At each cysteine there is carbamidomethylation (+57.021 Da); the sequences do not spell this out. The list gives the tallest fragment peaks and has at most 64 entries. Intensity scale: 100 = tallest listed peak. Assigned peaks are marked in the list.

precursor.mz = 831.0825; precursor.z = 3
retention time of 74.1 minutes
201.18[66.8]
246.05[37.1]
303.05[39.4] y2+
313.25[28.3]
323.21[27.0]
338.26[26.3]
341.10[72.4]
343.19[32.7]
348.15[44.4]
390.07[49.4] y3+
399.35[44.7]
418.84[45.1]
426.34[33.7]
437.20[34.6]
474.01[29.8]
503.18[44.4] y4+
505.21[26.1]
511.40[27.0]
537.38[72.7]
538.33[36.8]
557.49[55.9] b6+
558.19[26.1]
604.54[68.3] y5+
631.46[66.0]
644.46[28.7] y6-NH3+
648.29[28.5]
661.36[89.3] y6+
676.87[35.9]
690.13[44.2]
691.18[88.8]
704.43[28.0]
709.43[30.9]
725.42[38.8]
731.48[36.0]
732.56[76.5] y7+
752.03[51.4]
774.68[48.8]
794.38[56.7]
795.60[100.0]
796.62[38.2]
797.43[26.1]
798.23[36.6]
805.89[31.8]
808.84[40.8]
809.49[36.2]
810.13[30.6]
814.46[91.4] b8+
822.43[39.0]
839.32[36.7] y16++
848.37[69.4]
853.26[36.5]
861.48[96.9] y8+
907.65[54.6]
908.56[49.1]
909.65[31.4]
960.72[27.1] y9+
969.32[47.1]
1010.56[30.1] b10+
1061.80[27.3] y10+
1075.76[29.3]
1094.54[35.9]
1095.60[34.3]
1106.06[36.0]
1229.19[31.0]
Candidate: GDSLALEQPVYAGETVEAGTLSQR (confidence 0.99)
Calculated monoisotopic mass: 2490.2238 Da
Precursor mass error: +0.7 ppm
Bonds covered: 12 of 23
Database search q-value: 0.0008
Neutral mass: 2490.226 Da

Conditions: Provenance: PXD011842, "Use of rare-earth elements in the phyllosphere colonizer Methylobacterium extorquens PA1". organism=Methylorubrum extorquens PA1. Sample details: strain: PA1; material: bacterial cells. Peptides were generated by digestion with trypsin. The peptide ions were fragmented by HCD; the mass spectrometer was Orbitrap Fusion. Fragment tolerance: 0.5 m/z.